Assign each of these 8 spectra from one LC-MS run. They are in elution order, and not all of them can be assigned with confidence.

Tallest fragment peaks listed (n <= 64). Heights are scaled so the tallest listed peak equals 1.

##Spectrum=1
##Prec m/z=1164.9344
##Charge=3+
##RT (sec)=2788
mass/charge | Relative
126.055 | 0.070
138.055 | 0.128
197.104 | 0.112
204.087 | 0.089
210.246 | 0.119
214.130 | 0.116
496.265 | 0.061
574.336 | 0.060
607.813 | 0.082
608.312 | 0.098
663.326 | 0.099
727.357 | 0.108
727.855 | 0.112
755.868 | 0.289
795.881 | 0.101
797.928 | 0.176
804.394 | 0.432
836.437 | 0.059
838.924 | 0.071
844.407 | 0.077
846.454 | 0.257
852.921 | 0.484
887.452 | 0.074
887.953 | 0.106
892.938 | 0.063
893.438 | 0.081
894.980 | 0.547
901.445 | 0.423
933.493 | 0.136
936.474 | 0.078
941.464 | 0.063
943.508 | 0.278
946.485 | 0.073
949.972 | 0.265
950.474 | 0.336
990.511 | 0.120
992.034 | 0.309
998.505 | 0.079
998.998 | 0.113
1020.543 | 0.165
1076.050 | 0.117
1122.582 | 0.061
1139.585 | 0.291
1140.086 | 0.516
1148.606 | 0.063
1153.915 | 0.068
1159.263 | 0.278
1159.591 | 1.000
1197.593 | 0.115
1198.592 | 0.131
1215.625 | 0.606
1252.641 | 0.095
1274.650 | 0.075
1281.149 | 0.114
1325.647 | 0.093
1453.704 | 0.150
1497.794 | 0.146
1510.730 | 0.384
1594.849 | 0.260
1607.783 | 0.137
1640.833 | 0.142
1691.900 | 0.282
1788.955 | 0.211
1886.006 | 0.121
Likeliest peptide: GRPQGPPQQGGHQQGPPPPPPGKPQGPPPQGGRPQ
Probability: 0.90
Other contenders: -
Monoisotopic mass: 3491.7671 Da
Matched intensity: 88%
Peaks accounted for:
1159.59,prec-NH3^3+i
1215.63,y12
894.98,y18^2
1140.09,y23-NH3^2
852.92,b17^2
804.39,b16^2
901.45,b18^2
1510.73,b15
950.47,b19^2+i
992.03,y20^2
1139.59,b23^2
755.87,b15^2
1691.90,y17
943.51,y19^2
1159.26,prec-NH3^3
949.97,b19^2
1594.85,y16
846.45,y17^2
1788.96,y18
797.93,y16^2
1020.54,y21^2
1453.70,b14
1497.79,y15
1607.78,b16
933.49,y9
1198.59,y12-NH3
1886.01,y19
990.51,y10
214.13,b2
1197.59,b12
999.00,b20^2+i
197.10,b2-NH3
727.86,b14^2+i
727.36,b14^2
795.88,b16-NH3^2
663.33,b13^2
608.31,y12^2
1325.65,b13
893.44,b18-NH3^2+i
998.51,b20^2
844.41,b17-NH3^2
946.49,b9
1148.61,y23^2
941.46,b19-NH3^2
892.94,b18-NH3^2
496.27,b5
574.34,internal-PPPPGK
836.44,y8

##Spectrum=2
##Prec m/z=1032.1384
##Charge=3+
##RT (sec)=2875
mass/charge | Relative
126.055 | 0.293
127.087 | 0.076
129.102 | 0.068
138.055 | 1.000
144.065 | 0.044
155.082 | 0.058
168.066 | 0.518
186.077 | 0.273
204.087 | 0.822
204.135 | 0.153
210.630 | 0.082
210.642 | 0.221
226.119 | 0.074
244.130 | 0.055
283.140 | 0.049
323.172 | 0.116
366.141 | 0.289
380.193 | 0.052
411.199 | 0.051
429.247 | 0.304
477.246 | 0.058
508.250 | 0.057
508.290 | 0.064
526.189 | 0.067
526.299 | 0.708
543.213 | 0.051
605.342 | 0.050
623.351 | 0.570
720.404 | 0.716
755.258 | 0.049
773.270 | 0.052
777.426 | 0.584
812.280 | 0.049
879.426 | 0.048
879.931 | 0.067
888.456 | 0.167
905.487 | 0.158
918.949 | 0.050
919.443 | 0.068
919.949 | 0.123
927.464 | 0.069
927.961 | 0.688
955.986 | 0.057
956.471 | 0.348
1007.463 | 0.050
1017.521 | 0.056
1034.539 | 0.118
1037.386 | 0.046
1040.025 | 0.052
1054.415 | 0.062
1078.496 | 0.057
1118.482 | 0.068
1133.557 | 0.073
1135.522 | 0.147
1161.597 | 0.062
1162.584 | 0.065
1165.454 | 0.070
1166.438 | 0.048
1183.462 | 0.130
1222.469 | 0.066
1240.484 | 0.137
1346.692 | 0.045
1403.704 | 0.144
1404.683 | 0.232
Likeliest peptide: AGDGNQDDGPQQGPPQQGGQQQ(deam)QGPPPPQGK
Probability: 0.35
Other contenders: AGDGNQDDGPQQGPPQ(deam)QGGQQQQGPPPPQGK, probability 0.25; AGDGNQDDGPQQGPPQQ(deam)GGQQQQGPPPPQGK, probability 0.25; AGDGNQDDGPQQGPPQQGGQQ(deam)QQGPPPPQGK, probability 0.05
Peaks accounted for, taking the likeliest candidate:
720.40,y7
526.30,y5
927.96,y18^2
777.43,y8
623.35,y6
956.47,y19^2
429.25,y4
1404.68,y14
888.46,y9-NH3
905.49,y9
204.14,y2
1240.48,b13
1183.46,b12
919.95,y18-NH3^2+i
1034.54,y10
323.17,internal-PPQ
127.09,internal-GP-CO
226.12,internal-PQ
1165.45,b12-H2O
129.10,y1-H2O
919.44,y18-NH3^2
879.93,y17^2+i
526.19,b6-NH3
1222.47,b13-H2O
1162.58,y11
477.25,internal-PPPQG
155.08,internal-GP
508.25,internal-PQQGP
773.27,b8
380.19,internal-QGPP
543.21,b6
411.20,internal-GPQQ
755.26,b8-H2O
283.14,internal-GPQ
812.28,b9-H2O
1166.44,b12-NH3
879.43,y17^2
1037.39,b11-H2O

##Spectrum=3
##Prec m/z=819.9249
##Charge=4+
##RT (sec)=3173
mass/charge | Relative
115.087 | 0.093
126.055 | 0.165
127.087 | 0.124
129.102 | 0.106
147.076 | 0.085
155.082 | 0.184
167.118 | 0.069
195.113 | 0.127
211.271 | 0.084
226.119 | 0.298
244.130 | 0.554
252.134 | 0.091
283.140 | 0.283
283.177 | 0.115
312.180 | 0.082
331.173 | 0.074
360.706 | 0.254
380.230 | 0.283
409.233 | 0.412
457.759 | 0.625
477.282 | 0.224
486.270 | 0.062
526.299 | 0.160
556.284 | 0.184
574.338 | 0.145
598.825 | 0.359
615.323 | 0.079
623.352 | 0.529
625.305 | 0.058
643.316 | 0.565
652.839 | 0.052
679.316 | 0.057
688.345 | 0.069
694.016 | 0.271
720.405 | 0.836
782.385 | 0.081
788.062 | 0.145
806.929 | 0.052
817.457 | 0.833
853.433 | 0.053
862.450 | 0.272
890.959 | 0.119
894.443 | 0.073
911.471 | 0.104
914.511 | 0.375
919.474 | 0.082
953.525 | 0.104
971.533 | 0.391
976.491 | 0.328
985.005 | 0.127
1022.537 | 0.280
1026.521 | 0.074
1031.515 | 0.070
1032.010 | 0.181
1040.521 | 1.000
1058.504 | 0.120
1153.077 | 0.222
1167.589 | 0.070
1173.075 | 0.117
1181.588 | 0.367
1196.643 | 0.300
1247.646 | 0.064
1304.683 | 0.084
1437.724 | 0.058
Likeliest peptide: SRSPQSPPGKPQGPPPQGGNQPQGPPPPPGKPQ isolated at M+1
Probability: 0.90
Other contenders: -
Monoisotopic mass: 3274.6596 Da
Matched intensity: 90%
Peaks accounted for:
1040.52,b21^2
720.41,y7
817.46,y8
457.76,y9^2
643.32,b6
244.13,y2
623.35,y6
409.23,y8^2
971.53,y10
914.51,y9
1181.59,b24^2
598.83,y12^2
976.49,b20^2
1196.64,y12
226.12,y2-H2O
283.14,internal-PQG
380.23,internal-PPGK
1022.54,b10
862.45,b17^2
694.02,b21^3
360.71,y7^2
477.28,internal-PPGKP
1153.08,b23^2
155.08,internal-PG
556.28,b5
1032.01,b21-NH3^2
526.30,y5
574.34,internal-PPPPGK
788.06,b24^3
195.11,internal-PP
127.09,internal-PG-CO
890.96,b18^2
1173.08,b24-NH3^2
283.18,internal-PGK
252.13,internal-PPG
147.08,y1
1304.68,b13
312.18,y6^2
919.47,b19^2
615.32,b12-H2O^2
331.17,b3
894.44,b9
1031.52,b21-H2O^2
167.12,internal-PP-CO
1247.65,b12
486.27,y10^2
625.31,b6-H2O
652.84,b13^2

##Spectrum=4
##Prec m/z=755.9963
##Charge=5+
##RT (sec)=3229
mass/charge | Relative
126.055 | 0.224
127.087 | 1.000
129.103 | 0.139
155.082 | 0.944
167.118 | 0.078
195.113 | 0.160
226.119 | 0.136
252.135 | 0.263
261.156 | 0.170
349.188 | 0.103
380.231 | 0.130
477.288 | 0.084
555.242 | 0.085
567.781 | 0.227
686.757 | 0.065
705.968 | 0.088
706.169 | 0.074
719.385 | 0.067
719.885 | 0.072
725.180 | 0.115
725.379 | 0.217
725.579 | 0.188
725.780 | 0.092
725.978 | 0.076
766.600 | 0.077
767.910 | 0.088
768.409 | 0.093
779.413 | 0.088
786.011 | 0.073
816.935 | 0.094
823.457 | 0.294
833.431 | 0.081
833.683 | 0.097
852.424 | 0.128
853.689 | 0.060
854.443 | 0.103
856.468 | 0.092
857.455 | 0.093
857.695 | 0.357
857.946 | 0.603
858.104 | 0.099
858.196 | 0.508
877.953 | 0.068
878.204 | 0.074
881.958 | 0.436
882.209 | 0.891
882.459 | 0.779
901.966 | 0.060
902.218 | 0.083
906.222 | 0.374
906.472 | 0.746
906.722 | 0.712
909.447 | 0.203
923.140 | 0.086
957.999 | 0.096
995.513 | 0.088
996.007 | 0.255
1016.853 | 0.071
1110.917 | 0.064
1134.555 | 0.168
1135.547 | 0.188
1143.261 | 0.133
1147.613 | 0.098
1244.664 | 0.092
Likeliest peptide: GPPPPPGKPQGPPPQGGNKPQGPPPPGKPQGPPPQGDNK isolated at M+1
Probability: 0.45
Other contenders: GPPPPPGKPQGPPPQGGNKPQ(deam)GPPPPGKPQGPPPQGDNK, probability 0.10; anything else, probability 0.45
Peaks accounted for, taking the likeliest candidate:
127.09,a2
155.08,b2
252.14,b3
996.01,y20^2+i
567.78,y11^2
909.45,y9
261.16,y2
1134.56,y11
129.10,y1-H2O
380.23,internal-PPGK
852.42,y8
349.19,b4
854.44,y17^2
995.51,y20^2

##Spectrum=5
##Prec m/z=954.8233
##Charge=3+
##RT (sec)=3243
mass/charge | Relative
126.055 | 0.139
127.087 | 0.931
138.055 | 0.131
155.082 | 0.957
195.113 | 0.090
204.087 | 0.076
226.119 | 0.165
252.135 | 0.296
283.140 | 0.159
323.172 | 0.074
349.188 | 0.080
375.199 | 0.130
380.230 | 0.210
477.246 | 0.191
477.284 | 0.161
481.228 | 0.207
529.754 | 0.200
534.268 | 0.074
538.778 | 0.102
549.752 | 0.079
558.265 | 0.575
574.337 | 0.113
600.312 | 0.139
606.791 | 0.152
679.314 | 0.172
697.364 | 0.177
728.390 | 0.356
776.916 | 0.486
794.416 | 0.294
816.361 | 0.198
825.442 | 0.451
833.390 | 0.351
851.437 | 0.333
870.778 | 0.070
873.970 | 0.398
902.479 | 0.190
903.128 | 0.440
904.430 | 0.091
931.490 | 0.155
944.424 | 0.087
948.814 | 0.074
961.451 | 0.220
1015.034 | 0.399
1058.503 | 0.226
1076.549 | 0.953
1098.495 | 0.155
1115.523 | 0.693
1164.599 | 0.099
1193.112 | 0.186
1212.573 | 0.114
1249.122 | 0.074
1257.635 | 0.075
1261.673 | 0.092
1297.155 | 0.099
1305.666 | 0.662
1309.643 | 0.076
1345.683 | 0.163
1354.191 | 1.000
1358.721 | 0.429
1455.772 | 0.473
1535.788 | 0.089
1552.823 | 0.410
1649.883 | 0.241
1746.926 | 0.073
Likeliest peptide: GPPPQGGNQPQGPPPPPGKPQGPPPQGGNK isolated at M+1
Probability: 0.90
Other contenders: -
Monoisotopic mass: 2860.4369 Da
Matched intensity: 85%
Peaks accounted for:
1354.19,y28^2
155.08,b2
1076.55,y11
127.09,a2
1115.52,b12
1305.67,y27^2
776.92,y16^2
1455.77,y15
825.44,y17^2
903.13,y28^3
1358.72,y14
1552.82,y16
1015.03,y21^2
873.97,y18^2
728.39,y15^2
833.39,b9
851.44,y9
252.14,b3
794.42,y8
1649.88,y17
1058.50,b11
380.23,internal-PPGK
816.36,b9-NH3
477.25,b5
902.48,y19^2
1193.11,y25^2
697.36,y7
226.12,internal-PQ
1345.68,y28-NH3^2
477.28,internal-PPPGK
283.14,internal-PQG
1098.50,b12-NH3
600.31,y6
375.20,y4
1212.57,b13
574.34,internal-PPPPGK
538.78,y11^2
1297.16,y27-NH3^2
1164.60,y24^2
1261.67,y13
195.11,internal-PP
1535.79,y16-NH3
349.19,b4
323.17,internal-PPQ
534.27,b6
948.81,prec-NH3^3
1746.93,y18
870.78,y27^3

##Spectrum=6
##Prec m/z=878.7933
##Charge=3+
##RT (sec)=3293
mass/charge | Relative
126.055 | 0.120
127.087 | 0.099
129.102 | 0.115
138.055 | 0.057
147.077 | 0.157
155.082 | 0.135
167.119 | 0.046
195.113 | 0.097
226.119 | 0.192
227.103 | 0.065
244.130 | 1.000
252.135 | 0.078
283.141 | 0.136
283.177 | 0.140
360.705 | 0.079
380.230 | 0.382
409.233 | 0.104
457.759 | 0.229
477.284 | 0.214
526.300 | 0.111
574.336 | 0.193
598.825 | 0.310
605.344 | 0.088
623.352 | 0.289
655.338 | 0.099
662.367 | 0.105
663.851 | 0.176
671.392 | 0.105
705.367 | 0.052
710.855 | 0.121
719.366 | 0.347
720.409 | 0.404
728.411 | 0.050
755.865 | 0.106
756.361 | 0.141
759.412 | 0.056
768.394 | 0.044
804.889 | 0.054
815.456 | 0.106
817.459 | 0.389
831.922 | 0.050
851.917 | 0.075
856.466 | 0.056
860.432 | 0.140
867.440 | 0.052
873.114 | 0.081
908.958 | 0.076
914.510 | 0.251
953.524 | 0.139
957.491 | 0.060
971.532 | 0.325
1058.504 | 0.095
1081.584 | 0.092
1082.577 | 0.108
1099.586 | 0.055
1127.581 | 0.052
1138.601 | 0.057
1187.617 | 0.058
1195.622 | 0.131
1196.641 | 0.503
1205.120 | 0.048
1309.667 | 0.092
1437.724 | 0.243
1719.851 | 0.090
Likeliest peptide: PPGQPKNGGQPPPGQPKGPPPPPGQPK isolated at M+1
Probability: 0.90
Other contenders: -
Monoisotopic mass: 2632.3874 Da
Matched intensity: 48%
Peaks accounted for:
720.41,y7
817.46,y8
380.23,internal-PKGP
719.37,b15^2
971.53,y10
623.35,y6
914.51,y9
1437.72,b15
457.76,y9^2
477.28,internal-PKGPP
574.34,internal-PKGPPP
283.18,internal-PKG
283.14,internal-PGQ
1195.62,b25^2
710.86,b15-NH3^2
129.10,y1-H2O
526.30,y5
409.23,y8^2
655.34,b14^2
195.11,b2
1309.67,b14
605.34,b6
360.71,y7^2
252.14,b3
167.12,a2

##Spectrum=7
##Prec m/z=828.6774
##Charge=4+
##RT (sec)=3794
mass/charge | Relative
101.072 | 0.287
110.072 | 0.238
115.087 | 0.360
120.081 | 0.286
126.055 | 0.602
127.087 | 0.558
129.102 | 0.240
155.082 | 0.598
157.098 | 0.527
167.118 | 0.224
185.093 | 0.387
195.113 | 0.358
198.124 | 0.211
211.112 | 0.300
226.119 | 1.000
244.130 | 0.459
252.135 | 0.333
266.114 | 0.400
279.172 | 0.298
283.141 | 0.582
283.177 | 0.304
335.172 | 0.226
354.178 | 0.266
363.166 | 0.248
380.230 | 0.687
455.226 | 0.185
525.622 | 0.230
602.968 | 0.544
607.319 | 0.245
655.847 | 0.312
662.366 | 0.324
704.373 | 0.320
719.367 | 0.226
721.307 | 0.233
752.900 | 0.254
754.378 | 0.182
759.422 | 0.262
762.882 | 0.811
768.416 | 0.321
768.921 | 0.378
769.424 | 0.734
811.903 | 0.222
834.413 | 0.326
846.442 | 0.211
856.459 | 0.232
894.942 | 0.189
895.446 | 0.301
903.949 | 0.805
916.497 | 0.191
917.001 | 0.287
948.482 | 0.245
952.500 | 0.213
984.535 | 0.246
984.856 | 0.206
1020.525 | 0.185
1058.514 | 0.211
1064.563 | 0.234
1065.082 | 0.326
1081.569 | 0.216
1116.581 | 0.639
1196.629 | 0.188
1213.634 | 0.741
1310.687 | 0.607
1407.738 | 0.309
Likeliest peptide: SPPGKPQGPPPQGGNQPQGPPPPPGKPQGPPPQGG isolated at M+1
Probability: 0.90
Other contenders: -
Monoisotopic mass: 3309.6643 Da
Matched intensity: 42%
Peaks accounted for:
762.88,b16^2
903.95,b19^2
1213.63,y13
380.23,internal-PPGK
1116.58,y12
1310.69,y14
283.14,internal-PQG
157.10,a2
185.09,b2
252.14,internal-PPG
834.41,y9
704.37,y15^2
655.85,y14^2
1407.74,y15
283.18,internal-PGK
895.45,b19-H2O^2+i
101.07,Imm-Q
354.18,internal-QPQ
752.90,y16^2
607.32,y13^2
846.44,b9
894.94,b19-H2O^2
455.23,y5

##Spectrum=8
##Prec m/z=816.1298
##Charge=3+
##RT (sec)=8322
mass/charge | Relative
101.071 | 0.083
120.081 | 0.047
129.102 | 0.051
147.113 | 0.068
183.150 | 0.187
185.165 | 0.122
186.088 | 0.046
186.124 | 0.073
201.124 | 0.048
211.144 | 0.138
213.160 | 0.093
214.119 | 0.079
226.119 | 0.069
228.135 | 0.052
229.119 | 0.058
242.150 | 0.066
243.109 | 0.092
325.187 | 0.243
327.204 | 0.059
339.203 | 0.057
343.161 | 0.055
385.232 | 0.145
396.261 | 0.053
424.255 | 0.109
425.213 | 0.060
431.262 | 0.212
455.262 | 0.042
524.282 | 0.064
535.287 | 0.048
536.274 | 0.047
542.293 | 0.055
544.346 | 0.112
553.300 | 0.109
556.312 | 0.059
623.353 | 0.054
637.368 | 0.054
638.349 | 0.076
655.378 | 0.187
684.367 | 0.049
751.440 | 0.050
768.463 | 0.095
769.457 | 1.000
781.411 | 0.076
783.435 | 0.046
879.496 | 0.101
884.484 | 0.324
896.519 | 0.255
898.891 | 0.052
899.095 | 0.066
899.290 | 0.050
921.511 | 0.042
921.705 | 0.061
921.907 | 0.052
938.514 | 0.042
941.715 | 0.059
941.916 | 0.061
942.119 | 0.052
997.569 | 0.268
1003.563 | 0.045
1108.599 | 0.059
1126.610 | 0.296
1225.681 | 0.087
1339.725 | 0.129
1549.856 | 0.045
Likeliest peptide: IVNQSLLQPLNVEIDPQIGQVK isolated at M+1
Probability: 0.90
Other contenders: -
Monoisotopic mass: 2444.3639 Da
Matched intensity: 84%
Peaks accounted for:
769.46,y7
884.48,y8
1126.61,y10
997.57,y9
896.52,b8
325.19,internal-PLN
431.26,y4
655.38,b6
183.15,internal-PL-CO
385.23,y7^2
211.14,internal-PL
1339.73,y12
185.17,a2
544.35,y5
553.30,internal-PLNVE
424.26,internal-PLNV
879.50,b8-NH3
768.46,b7
213.16,b2
243.11,internal-NQ
1225.68,y11
101.07,Imm-Q
214.12,internal-VN
638.35,b6-NH3
186.12,internal-VN-CO
226.12,internal-QP
147.11,y1
242.15,internal-LQ
524.28,b5-H2O
327.20,b3
1108.60,y10-H2O
229.12,internal-VE
339.20,internal-LQP
343.16,internal-NVE
542.29,b5
623.35,internal-PQIGQV
637.37,b6-H2O
228.14,internal-LN
129.10,y1-H2O
751.44,b7-NH3
201.12,internal-SL
186.09,internal-GQ
1549.86,y14
455.26,b4

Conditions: The material is from Homo sapiens. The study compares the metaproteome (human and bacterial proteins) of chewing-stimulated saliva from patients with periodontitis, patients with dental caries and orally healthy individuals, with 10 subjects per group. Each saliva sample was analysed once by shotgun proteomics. Sample conditions: material: stimulated saliva; extract: LysC and trypsin digest; method: nano-LC C18 reversed phase, Q Exactive HF, top12 DDA HCD. Note that fragmentation was by HCD.